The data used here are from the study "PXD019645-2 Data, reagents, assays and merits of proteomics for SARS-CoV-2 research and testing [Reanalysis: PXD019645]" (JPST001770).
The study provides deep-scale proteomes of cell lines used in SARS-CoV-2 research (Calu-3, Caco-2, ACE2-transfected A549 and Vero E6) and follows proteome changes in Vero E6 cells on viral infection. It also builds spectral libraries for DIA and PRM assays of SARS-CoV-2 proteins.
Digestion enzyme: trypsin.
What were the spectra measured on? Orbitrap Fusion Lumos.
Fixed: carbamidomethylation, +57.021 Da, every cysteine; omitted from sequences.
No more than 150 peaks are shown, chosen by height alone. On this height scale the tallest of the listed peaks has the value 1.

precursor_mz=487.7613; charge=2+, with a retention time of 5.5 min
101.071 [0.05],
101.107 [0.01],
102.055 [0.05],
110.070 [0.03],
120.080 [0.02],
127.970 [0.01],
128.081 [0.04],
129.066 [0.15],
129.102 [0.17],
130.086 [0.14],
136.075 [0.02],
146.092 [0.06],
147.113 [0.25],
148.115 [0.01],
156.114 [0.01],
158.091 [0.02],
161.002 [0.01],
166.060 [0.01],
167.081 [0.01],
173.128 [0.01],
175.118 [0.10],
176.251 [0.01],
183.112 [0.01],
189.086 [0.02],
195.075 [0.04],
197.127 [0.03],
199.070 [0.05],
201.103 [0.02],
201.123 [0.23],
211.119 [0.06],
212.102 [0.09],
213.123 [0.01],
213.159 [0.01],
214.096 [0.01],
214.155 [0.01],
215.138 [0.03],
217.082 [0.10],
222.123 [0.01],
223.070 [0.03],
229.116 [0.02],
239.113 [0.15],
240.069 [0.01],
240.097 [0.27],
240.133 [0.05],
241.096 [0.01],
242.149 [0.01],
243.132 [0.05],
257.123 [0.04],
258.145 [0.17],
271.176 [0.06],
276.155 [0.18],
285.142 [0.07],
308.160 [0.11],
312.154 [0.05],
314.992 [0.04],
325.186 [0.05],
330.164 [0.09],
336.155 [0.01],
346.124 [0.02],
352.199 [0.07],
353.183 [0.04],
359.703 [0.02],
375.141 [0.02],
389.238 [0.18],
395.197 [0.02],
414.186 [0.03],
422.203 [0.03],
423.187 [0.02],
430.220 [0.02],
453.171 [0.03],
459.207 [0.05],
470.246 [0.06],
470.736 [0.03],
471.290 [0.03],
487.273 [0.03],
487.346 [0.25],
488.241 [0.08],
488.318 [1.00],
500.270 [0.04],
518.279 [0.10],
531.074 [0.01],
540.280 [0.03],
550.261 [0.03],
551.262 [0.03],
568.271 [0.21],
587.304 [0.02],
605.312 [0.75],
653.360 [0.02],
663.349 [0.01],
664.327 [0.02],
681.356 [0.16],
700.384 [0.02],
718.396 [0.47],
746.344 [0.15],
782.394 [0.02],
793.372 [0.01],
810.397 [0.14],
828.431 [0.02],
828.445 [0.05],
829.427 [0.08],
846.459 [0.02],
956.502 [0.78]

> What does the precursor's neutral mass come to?
Multiplying (m/z − 1.00728) by 2 gives a neutral mass of 973.508 Da.

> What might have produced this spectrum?
  QQISELEK	0.99

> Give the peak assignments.
y1 (147.113), y2 (276.155), y3 (389.238), y4 (518.279), y5 (605.312), y6 (718.396), y6^2 (359.703), y7 (846.459), b2 (257.123), y1-H2O (129.102), y1-NH3 (130.086), y2-H2O (258.145), y4-H2O (500.270), y5-H2O (587.304), y6-H2O (700.384), y7-H2O (828.445), y7-NH3 (829.427), b2-H2O (239.113), b2-NH3 (240.097), b3-H2O (352.199), b3-NH3 (353.183), b5-H2O (568.271), b6-H2O (681.356), b7-H2O (810.397), a1 (101.071), int(IS-CO) (173.128), int(IS-H2O) (183.112), int(SE-CO) (189.086), int(SE-H2O) (199.070), int(IS) (201.123), int(QI-CO) (214.155), int(EL-CO) (215.138), int(SE) (217.082), int(QI) (242.149), int(EL) (243.132), int(ISE-H2O) (312.154), int(ISE) (330.164), int(SELE) (459.207), Imm-K (101.107), Imm-E (102.055), y1 iso1 (148.115)

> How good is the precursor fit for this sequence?
Calculation gives m/z 487.7613, hence an error of 0.0 ppm.

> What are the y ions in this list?
y1, y2, y3, y4, y5, y6 and y7.

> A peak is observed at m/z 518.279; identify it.
It is y4 at m/z 518.279: the last 4 residues (ELEK), charge 1+.

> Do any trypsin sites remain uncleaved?
No missed cleavages.